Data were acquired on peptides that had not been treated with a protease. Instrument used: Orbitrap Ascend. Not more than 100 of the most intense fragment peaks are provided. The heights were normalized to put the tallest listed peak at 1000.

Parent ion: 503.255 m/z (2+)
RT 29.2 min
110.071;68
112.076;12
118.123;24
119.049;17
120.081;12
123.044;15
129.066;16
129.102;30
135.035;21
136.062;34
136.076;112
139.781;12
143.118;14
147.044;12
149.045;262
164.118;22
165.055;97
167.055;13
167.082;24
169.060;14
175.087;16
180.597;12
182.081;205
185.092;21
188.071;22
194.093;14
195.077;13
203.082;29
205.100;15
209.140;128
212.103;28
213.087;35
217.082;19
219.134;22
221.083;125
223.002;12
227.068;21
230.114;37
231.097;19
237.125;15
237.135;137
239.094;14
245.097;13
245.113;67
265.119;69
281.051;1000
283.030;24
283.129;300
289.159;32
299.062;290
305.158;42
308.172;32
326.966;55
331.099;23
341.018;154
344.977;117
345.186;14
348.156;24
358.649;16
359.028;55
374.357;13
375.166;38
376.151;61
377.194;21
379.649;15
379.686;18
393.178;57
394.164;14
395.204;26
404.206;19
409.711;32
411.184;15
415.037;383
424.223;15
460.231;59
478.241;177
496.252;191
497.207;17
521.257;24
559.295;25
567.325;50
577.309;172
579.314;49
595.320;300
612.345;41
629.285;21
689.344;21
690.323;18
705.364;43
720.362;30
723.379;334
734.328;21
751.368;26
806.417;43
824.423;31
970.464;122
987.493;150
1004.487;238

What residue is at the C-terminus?
Y = tyrosine.

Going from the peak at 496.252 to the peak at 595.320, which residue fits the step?
It works out to 99.068, which fits valine (V) (residue mass 99.068).

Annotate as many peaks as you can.
H immonium (110.071); Y immonium (136.076); y1 (182.081); a2 (209.140); b2 (237.135); y2-H2O (265.119); y2 (283.129); b6-H2O^2 (289.159); b3 (308.172); b4-H2O (377.194); y3-H2O (393.178); y3-NH3 (394.164); b4 (395.204); b8-NH3^2 (404.206); y3 (411.184); b5-H2O (478.241); b5 (496.252); a6 (567.325); b6-H2O (577.309); b6 (595.320); b7-H2O (705.364); b7 (723.379); y7-H2O (751.368); b8-H2O (806.417); b8 (824.423)

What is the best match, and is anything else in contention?
HVASTVQTY
Assignment confidence: 99%

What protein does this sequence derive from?
Ankyrin repeat and BTB/POZ domain-containing protein 1 (ABTB1, Q969K4), residues 446 to 454.

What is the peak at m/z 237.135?
Identity of m/z 237.135: b2 - the first 2 residues (HV), charge 1+.

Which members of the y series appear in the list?
y1, y2 and y3.